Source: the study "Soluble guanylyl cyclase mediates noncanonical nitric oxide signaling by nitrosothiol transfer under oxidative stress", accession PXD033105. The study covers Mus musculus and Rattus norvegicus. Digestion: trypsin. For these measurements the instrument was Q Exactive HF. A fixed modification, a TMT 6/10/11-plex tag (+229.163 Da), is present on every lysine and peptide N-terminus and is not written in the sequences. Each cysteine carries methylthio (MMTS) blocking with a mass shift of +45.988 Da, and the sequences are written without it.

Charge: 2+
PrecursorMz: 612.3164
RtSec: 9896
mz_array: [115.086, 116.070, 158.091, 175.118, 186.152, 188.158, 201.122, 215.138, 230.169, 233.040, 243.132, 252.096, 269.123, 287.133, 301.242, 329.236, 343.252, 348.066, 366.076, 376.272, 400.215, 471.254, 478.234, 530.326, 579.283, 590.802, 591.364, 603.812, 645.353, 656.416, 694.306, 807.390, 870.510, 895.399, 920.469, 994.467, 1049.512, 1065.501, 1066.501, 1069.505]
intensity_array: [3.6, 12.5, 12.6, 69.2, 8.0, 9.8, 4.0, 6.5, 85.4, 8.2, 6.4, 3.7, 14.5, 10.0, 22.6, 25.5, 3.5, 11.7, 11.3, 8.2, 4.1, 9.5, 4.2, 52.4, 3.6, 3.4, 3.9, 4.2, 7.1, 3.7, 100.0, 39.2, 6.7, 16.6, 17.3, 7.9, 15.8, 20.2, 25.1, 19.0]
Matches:
  VCTDLLER (99%)
Modifications: only the fixed ones | Calculated mass: 1222.6253 Da | Precursor mass error: -5.7 ppm | Explained intensity: 74% | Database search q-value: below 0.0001 | Protein: Zinc finger and BTB domain-containing protein 7A (Zbtb7a, Q9QZ48) | Neutral mass: 1222.618 Da | Stretches of unproven order: none
Peak annotations: {"158.091": "y(1)-NH3", "175.118": "y(1)", "215.138": "internal LE-CO", "230.169": "cleaved tag", "243.132": "internal LE", "287.133": "y(2)-NH3", "301.242": "a(1)", "329.236": "b(1)", "348.066": "internal CTD-H2O", "366.076": "internal CTD", "400.215": "y(3)-NH3", "478.234": "b(2)", "530.326": "y(4)", "579.283": "b(3)", "645.353": "y(5)", "694.306": "b(4)", "807.390": "b(5)", "895.399": "y(7)", "920.469": "b(6)", "1049.512": "b(7)"}